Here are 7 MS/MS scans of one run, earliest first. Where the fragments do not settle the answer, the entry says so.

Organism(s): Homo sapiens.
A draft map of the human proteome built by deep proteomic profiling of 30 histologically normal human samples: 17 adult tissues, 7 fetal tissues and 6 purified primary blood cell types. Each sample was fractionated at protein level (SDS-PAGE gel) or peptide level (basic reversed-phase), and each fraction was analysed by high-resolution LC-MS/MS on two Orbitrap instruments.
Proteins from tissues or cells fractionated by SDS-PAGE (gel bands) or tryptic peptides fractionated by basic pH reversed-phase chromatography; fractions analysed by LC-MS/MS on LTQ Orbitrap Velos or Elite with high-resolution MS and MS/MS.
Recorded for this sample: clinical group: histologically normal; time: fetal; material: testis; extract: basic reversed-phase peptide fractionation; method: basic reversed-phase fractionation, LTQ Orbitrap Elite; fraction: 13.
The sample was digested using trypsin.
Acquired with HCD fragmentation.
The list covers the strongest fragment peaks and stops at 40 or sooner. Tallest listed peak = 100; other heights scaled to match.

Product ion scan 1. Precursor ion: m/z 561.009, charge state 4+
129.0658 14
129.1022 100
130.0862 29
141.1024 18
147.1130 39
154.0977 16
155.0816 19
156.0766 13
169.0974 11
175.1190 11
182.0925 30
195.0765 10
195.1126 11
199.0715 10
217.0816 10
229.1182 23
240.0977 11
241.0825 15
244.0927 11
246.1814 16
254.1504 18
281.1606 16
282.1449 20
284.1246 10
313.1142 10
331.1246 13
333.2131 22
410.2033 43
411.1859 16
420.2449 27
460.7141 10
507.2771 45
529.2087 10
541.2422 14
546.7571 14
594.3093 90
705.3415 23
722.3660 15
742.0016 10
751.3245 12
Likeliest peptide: QAVEMKN[Deamidated]DKSEEEQSSSSVK (prob. 85%)
Identified fragments:
- 147.11: y1 +K
- 246.18: y2 +V
- 333.21: y3 +S
- 420.24: y4 +S
- 507.28: y5 +S
- 594.31: y6 +S
- 722.37: y7 +Q
- 129.10: y1-H2O
- 130.09: y1-NH3
- 705.34: y7-NH3
- 182.09: b2-H2O
- 281.16: b3-H2O
- 282.14: b3-NH3
- 410.20: b4-H2O
- 411.19: b4-NH3
- 541.24: b5-H2O
- 751.32: b13-H2O^2+
- 199.07: SE-H2O internal
- 217.08: SE internal
- 229.12: VE internal

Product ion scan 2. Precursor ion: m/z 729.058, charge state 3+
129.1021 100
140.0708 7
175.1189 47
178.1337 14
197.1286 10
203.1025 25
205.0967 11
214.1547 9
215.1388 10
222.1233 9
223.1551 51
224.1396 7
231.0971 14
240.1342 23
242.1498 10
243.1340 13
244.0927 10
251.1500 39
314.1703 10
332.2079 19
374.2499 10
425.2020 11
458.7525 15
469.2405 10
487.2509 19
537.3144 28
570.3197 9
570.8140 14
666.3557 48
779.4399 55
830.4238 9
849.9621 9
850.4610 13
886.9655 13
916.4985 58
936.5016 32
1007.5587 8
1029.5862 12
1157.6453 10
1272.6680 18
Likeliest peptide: TEKQLEAIDQLHLEYAKR (prob. 99%)
Identified fragments:
- 175.12: y1 +R
- 374.25: y3 +AK
- 537.31: y4 +Y
- 666.36: y5 +E
- 779.44: y6 +L
- 916.50: y7 +H
- 458.75: y7^2+
- 1029.59: y8 +L
- 1157.65: y9 +Q
- 1272.67: y10 +D
- 849.96: y14^2+
- 231.10: b2 +TE
- 487.25: b4 +KQ
- 570.32: y9-H2O^2+
- 570.81: y9-NH3^2+
- 469.24: b4-H2O
- 203.10: a2
- 214.15: QL-CO internal
- 215.14: LE-CO internal
- 223.16: LH-CO internal
- 242.15: QL internal
- 243.13: LE internal
- 244.09: DQ internal
- 251.15: LH internal
- 314.17: LEA internal
- 850.46: y14^2+ M+1

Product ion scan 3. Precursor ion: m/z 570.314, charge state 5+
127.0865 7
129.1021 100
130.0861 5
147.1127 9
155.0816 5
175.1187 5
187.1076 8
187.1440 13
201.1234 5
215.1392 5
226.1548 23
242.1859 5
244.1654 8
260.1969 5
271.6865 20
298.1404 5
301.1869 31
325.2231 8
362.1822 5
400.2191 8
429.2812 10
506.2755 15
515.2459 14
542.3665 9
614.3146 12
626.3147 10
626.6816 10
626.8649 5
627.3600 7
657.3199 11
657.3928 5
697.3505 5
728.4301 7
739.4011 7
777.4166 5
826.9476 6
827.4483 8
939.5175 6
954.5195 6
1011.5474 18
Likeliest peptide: [Carbamyl]-VKGDVDVTLPKVEGDLKGPEADIKGPK (prob. 99%)
Identified fragments:
- 147.11: y1 +K
- 244.17: y2 +P
- 301.19: y3 +G
- 429.28: y4 +K
- 542.37: y5 +I
- 271.69: y5^2+
- 657.39: y6 +D
- 728.43: y7 +A
- 954.52: y9 +PE
- 1011.55: y10 +G
- 506.28: y10^2+
- 626.86: y12^2+ +LK
- 777.42: y15^2+ +EGD
- 826.95: y16^2+ +V
- 939.52: y18^2+ +PK
- 626.68: y18^3+
- 657.32: b6
- 129.10: y1-H2O
- 130.09: y1-NH3
- 226.15: y2-H2O
- 127.09: b2-H2O^2+
- 155.08: GP internal
- 187.14: TL-CO internal
- 201.12: VT internal
- 215.14: TL internal
- 242.19: LK internal
- 298.14: PEA internal
- 325.22: PKV internal
- 400.22: KGDV internal
- 626.31: PKVEGD internal
- 827.45: y16^2+ M+1

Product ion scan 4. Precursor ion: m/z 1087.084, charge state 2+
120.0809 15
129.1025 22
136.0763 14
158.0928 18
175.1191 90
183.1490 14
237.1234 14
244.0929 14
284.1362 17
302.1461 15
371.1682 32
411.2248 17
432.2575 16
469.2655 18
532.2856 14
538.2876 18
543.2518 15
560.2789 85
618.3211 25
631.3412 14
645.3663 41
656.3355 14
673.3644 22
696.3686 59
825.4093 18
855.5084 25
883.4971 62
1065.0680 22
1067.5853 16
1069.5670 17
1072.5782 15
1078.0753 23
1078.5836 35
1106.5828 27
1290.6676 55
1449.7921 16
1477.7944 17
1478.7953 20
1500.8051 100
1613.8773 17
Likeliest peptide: ATSSGRLPLPSPALEYTLGSR (prob. 90%)
Identified fragments:
- 175.12: y1 +R
- 432.26: y4 +LGS
- 696.37: y6 +YT
- 825.41: y7 +E
- 1106.58: y10 +PAL
- 1290.67: y12 +PS
- 1500.81: y14 +PL
- 1613.88: y15 +L
- 560.28: b6
- 673.36: b7 +L
- 883.50: b9 +PL
- 1067.59: b11 +PS
- 1477.79: b15
- 158.09: y1-NH3
- 302.15: y3-NH3
- 543.25: b6-NH3
- 656.34: b7-NH3
- 532.29: a6
- 645.37: a7
- 855.51: a9
- 1078.08: prec-H2O^2+
- 411.22: PALE internal
- 136.08: imm Y
- 1078.58: prec-H2O^2+ M+1
- 1478.80: b15 M+1

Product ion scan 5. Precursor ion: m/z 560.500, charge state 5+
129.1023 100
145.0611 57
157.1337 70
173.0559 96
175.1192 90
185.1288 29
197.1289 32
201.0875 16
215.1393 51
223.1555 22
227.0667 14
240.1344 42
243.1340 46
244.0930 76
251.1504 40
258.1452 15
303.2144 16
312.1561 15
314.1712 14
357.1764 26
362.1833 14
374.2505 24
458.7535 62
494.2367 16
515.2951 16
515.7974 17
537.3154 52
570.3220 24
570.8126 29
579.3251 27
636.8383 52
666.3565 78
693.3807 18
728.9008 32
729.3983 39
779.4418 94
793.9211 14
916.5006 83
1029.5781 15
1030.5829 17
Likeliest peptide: [Carbamyl]-EALEKTEKQLEAIDQLHLEYAKR (prob. 99%)
Identified fragments:
- 175.12: y1 +R
- 303.21: y2 +K
- 374.25: y3 +A
- 537.32: y4 +Y
- 666.36: y5 +E
- 779.44: y6 +L
- 916.50: y7 +H
- 458.75: y7^2+
- 1029.58: y8 +L
- 515.30: y8^2+
- 579.33: y9^2+ +Q
- 636.84: y10^2+ +D
- 693.38: y11^2+ +I
- 728.90: y12^2+ +A
- 173.06: b1 +[Carbamyl]-E
- 244.09: b2 +A
- 357.18: b3 +L
- 570.32: y9-H2O^2+
- 570.81: y9-NH3^2+
- 145.06: a1
- 157.13: AL-CO internal
- 185.13: AL internal
- 201.09: EA internal
- 215.14: LE-CO internal
- 223.16: LH-CO internal
- 240.13: EK-H2O internal
- 243.13: LE internal
- 251.15: LH internal
- 258.15: EK internal
- 314.17: ALE internal
- 494.24: DQLH internal
- 515.80: y8^2+ M+1
- 729.40: y12^2+ M+1
- 1030.58: y8 M+1

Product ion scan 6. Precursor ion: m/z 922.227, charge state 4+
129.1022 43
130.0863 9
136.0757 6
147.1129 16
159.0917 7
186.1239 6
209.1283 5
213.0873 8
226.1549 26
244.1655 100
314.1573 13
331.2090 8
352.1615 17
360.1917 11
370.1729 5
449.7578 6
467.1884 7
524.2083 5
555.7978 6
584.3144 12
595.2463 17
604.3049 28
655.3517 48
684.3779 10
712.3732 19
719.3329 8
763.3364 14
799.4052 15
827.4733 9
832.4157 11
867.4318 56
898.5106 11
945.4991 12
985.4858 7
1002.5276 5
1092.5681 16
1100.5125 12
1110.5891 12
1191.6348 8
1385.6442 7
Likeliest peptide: [Carbamyl]-NRPTSISWDGLDSGKLYTLVLTDPDAPSRKDPK (prob. 90%)
Identified fragments:
- 147.11: y1 +K
- 244.17: y2 +P
- 827.47: y7
- 898.51: y8 +A
- 449.76: y8^2+
- 1110.59: y10 +PD
- 555.80: y10^2+
- 1092.57: y30^3+
- 314.16: b2 +[Carbamyl]-NR
- 712.37: b6
- 799.41: b7 +S
- 985.49: b8 +W
- 1100.51: b9 +D
- 1385.64: b12 +GLD
- 129.10: y1-H2O
- 130.09: y1-NH3
- 226.15: y2-H2O
- 604.30: y11-H2O^2+
- 684.38: a6
- 186.12: GK internal
- 213.09: DP internal
- 584.31: PSRKD internal
- 136.08: imm Y
- 159.09: imm W

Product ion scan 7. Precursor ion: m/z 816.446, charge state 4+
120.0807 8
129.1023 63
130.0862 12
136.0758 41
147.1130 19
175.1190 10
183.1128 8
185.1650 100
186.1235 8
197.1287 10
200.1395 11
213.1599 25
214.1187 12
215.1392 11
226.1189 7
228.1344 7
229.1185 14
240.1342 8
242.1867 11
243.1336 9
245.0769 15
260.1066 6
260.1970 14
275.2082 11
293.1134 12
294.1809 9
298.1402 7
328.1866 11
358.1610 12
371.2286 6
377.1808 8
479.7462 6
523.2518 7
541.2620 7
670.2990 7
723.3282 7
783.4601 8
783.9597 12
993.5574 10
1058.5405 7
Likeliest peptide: VLDELTLARTDLEMQIEGLKEELAYLKK picked at isotope +1 (prob. 60%)
Identified fragments:
- 147.11: y1 +K
- 275.21: y2 +K
- 993.56: y8
- 213.16: b2 +VL
- 328.19: b3 +D
- 129.10: y1-H2O
- 130.09: y1-NH3
- 185.17: a2
- 358.16: LDE internal
- 371.23: LKE internal
- 136.08: imm Y